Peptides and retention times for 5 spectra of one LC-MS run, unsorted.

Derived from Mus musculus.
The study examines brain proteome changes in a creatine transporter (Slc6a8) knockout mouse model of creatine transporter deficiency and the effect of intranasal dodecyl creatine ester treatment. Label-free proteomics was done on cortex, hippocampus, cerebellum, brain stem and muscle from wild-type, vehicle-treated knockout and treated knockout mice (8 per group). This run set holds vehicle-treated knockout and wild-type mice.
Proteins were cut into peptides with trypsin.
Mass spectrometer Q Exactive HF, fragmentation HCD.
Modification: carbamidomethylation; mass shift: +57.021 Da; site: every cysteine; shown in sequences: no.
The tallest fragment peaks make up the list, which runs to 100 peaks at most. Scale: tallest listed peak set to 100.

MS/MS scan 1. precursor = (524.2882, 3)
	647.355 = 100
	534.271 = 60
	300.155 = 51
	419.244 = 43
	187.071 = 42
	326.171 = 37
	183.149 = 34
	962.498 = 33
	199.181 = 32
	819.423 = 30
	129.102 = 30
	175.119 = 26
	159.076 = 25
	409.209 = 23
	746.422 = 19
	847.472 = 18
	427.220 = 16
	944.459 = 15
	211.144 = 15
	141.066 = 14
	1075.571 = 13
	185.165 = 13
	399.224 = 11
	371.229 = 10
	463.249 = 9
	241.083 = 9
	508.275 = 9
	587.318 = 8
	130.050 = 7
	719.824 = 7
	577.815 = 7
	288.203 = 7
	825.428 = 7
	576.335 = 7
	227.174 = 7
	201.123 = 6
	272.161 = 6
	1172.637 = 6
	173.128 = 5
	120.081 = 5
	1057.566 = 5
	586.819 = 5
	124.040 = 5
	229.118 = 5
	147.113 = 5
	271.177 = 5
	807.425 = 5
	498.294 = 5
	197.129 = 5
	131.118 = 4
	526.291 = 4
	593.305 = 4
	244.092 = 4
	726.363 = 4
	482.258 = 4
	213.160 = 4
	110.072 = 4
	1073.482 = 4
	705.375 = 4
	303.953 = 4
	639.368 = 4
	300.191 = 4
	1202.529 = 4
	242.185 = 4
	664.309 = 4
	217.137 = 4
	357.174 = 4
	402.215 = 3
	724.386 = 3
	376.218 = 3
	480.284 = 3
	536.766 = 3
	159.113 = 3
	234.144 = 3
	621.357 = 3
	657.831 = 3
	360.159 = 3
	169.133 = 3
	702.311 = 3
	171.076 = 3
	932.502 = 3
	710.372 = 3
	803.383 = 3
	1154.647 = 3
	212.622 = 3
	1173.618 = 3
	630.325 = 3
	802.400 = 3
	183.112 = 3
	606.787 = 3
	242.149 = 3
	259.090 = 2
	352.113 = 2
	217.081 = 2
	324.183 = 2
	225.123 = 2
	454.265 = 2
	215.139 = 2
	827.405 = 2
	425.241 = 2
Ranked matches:
1) GELVPLDTVLDMLR (0.99)
Annotation: 159.076 [a2], 169.133 [int(VP-CO)], 173.128 [int(TV-CO)], 175.119 [y1], 183.112 [int(TV-H2O)], 183.149 [int(PL-CO)], 185.165 [int(LV-CO)], 187.071 [b2], 197.129 [int(VP)], 201.123 [int(TV)], 211.144 [int(PL)], 213.160 [int(LV)], 217.081 [int(DT)], 229.118 [int(LD)], 271.177 [y2-NH3], 272.161 [a3], 288.203 [y2], 300.155 [b3], 324.183 [y5 2+], 326.171 [int(PLD)], 360.159 [int(LDM)], 371.229 [a4], 399.224 [b4], 402.215 [y3-NH3], 419.244 [y3], 425.241 [int(VPLD)], 427.220 [int(PLDT)], 526.291 [int(PLDTV)], 534.271 [y4], 577.815 [y10-H2O 2+], 586.819 [y10 2+], 630.325 [y5-NH3], 639.368 [int(PLDTVL)], 647.355 [y5], 724.386 [b7], 746.422 [y6], 807.425 [b8-H2O], 825.428 [b8], 847.472 [y7], 962.498 [y8], 1057.566 [y9-H2O], 1172.637 [y10]
Retention time: 90.3 min

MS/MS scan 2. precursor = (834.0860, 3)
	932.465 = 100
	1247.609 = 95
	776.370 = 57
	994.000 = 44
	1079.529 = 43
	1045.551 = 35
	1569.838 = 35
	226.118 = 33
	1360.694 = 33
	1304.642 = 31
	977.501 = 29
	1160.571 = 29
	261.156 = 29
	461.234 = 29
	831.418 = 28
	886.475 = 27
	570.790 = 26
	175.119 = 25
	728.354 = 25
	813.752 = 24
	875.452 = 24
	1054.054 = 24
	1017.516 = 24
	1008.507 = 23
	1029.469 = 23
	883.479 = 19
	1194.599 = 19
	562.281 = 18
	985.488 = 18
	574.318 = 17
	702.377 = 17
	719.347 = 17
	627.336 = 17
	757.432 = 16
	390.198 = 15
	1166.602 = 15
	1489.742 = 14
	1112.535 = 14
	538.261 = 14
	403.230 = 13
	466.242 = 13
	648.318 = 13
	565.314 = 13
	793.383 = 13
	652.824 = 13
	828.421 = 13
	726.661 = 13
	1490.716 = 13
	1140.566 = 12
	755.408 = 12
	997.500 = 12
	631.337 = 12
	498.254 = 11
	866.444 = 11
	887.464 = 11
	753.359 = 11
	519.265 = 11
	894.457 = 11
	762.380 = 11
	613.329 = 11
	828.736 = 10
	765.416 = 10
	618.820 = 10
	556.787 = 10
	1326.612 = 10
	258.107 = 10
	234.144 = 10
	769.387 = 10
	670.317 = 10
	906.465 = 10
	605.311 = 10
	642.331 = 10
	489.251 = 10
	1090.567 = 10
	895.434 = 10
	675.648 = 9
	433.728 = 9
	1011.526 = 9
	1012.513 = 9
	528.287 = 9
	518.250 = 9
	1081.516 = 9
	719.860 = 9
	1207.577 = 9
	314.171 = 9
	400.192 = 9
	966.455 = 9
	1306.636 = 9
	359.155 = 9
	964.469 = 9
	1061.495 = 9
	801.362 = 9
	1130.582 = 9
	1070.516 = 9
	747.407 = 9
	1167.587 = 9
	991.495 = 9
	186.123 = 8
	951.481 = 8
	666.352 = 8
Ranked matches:
1) RENKNLQQEISDLTEQIAEGGK (0.90)
Annotation: 186.123 [y2-H2O], 258.107 [int(AEG)], 261.156 [y3], 314.171 [int(IAE)], 359.155 [int(TEQ)], 390.198 [y4], 400.192 [b3], 433.728 [b7-NH3 2+], 461.234 [y5], 528.287 [b4], 562.281 [b9-NH3 2+], 570.790 [b9 2+], 574.318 [y6], 618.820 [b10-NH3 2+], 627.336 [b10 2+], 642.331 [b5], 702.377 [y7], 728.354 [b12 2+], 755.408 [b6], 828.421 [parent-NH3 3+], 831.418 [y8], 866.444 [b7-NH3], 883.479 [b7], 932.465 [y9], 1011.526 [b8], 1045.551 [y10], 1140.566 [b9], 1160.571 [y11], 1247.609 [y12], 1360.694 [y13], 1489.742 [y14]
Further peaks fit a co-eluting peptide: TNHLVTVEGGWPQFGVGAEICAR (3+, m/z 833.41): 175.119 [y1], 466.242 [b4], 666.352 [b6], 719.347 [y6], 776.370 [y7], 951.481 [b9], 1008.507 [b10], 1079.529 [y10], 1304.642 [y12], 1490.716 [y13]
Retention time: 70.2 min

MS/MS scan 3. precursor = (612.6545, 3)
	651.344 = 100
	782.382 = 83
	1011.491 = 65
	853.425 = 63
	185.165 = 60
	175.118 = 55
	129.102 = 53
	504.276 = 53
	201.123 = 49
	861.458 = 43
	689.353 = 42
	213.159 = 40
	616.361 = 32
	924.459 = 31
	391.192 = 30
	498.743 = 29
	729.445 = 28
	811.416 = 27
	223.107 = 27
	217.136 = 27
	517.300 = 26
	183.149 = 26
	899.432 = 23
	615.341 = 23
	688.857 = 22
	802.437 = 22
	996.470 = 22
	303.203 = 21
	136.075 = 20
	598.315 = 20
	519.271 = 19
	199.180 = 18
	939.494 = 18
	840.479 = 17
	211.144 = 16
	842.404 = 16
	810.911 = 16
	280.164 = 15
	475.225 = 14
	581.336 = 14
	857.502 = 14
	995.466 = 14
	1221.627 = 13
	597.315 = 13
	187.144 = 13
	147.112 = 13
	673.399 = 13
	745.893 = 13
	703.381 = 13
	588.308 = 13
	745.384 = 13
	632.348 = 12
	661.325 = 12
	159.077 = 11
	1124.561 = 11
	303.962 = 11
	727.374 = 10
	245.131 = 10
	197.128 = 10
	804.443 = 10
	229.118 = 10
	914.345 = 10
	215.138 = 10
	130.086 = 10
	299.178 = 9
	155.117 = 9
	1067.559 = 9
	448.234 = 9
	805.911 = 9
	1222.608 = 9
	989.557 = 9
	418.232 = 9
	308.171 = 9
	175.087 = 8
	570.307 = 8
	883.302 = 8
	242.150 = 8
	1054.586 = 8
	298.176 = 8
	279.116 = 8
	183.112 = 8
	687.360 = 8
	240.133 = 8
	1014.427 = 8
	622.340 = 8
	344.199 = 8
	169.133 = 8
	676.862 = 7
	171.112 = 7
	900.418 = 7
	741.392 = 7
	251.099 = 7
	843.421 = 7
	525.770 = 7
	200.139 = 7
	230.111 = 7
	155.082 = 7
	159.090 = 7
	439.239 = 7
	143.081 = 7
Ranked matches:
1) QKNIMPLSAAMFLSER (0.99)
Annotation: 175.118 [y1], 230.111 [int(SAA)], 240.133 [b2-NH3], 280.164 [int(PLS-H2O)], 298.176 [int(PLS)], 308.171 [b5 2+], 391.192 [y3], 448.234 [b8-NH3 2+], 504.276 [y4], 519.271 [b10-NH3 2+], 597.315 [b5-H2O], 651.344 [y5], 782.382 [y6], 853.425 [y7], 924.459 [y8], 1011.491 [y9], 1221.627 [y11]
Retention time: 69.3 min

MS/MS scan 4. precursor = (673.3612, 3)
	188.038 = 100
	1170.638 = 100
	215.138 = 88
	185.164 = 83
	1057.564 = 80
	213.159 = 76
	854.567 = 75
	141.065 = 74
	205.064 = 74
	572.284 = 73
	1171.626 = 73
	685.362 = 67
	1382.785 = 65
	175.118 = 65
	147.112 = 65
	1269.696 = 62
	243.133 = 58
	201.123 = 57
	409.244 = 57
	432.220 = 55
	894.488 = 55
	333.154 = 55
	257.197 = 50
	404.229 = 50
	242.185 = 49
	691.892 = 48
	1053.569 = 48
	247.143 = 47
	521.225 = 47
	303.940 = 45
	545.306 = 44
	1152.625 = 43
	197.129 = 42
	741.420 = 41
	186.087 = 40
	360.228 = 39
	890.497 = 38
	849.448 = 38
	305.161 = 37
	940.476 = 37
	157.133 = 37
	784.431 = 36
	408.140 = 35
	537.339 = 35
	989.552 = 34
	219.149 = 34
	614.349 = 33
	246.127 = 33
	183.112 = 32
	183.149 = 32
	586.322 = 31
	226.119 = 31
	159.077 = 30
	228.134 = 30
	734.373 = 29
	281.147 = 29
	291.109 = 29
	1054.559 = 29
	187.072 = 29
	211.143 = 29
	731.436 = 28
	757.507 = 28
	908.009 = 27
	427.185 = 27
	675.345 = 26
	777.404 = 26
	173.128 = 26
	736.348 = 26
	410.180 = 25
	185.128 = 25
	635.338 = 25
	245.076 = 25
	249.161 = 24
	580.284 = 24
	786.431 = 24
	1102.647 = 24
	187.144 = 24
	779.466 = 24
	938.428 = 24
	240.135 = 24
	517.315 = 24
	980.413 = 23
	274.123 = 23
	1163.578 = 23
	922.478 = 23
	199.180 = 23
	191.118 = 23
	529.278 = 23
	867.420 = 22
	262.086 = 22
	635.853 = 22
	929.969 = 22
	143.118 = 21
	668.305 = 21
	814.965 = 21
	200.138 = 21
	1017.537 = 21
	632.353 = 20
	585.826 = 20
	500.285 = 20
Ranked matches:
1) GM[+15.9949]GGAFVLVLYDEIKKYV (0.99)
Annotation: 141.065 [b2-CH4SO], 186.087 [int(GGA)], 205.064 [b2], 262.086 [b3], 281.147 [y2], 333.154 [int(GGAF)], 360.228 [int(FVL)], 408.140 [int(YDE)], 409.244 [y3], 521.225 [int(LYDE)], 529.278 [y8 2+], 537.339 [y4], 572.284 [b7-CH4SO], 585.826 [y9 2+], 685.362 [b8-CH4SO], 691.892 [y11 2+], 741.420 [y12 2+], 779.466 [y6], 784.431 [b9-CH4SO], 814.965 [y13 2+], 894.488 [y7], 1057.564 [y8], 1152.625 [y9-H2O], 1170.638 [y9], 1269.696 [y10], 1382.785 [y11]
Retention time: 87.7 min

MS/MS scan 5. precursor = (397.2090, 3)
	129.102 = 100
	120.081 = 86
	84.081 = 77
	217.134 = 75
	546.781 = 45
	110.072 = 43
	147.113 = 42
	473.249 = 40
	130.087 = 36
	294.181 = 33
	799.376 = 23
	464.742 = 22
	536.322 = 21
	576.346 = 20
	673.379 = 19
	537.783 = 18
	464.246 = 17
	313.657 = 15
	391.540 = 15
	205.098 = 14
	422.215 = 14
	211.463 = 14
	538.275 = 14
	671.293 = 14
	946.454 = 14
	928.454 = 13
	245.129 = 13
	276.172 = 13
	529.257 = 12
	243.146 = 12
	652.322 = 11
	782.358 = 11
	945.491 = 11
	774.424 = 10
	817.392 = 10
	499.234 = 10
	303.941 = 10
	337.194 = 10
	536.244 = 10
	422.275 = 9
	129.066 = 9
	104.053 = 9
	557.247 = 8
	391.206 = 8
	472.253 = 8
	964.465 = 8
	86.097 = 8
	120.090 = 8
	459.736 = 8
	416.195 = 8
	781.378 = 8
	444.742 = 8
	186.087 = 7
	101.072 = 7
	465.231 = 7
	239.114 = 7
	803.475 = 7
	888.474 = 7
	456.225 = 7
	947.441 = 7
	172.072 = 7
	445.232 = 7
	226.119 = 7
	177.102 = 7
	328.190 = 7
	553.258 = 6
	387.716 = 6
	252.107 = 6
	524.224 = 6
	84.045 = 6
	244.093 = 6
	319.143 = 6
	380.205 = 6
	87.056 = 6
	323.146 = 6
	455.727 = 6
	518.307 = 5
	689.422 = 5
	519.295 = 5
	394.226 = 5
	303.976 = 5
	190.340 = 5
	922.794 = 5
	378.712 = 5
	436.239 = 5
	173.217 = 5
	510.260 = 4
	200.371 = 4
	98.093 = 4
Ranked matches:
1) PFGNTHNKFK (0.99)
Annotation: 84.081 [imm. K-NH3], 87.056 [imm. N], 110.072 [imm. H], 120.081 [imm. F], 129.102 [y1-H2O], 130.087 [y1-NH3], 147.113 [y1], 172.072 [int(GN)], 177.102 [int(FG-CO)], 205.098 [int(FG)], 217.134 [a2], 239.114 [int(TH)], 243.146 [int(NK)], 245.129 [b2], 276.172 [y2-H2O], 294.181 [y2], 319.143 [b6-NH3 2+], 337.194 [y5 2+], 378.712 [y6-H2O 2+], 380.205 [int(HNK)], 387.716 [y6 2+], 391.206 [parent-H2O 3+], 391.540 [parent-NH3 3+], 416.195 [b4], 422.275 [y3], 444.742 [y7 2+], 464.246 [y8-H2O 2+], 464.742 [y8-NH3 2+], 473.249 [y8 2+], 499.234 [b5-H2O], 518.307 [y4-H2O], 519.295 [y4-NH3], 536.322 [y4], 537.783 [y9-H2O 2+], 538.275 [y9-NH3 2+], 546.781 [y9 2+], 673.379 [y5], 774.424 [y6], 888.474 [y7], 928.454 [y8-NH3], 945.491 [y8]
Retention time: 12.3 min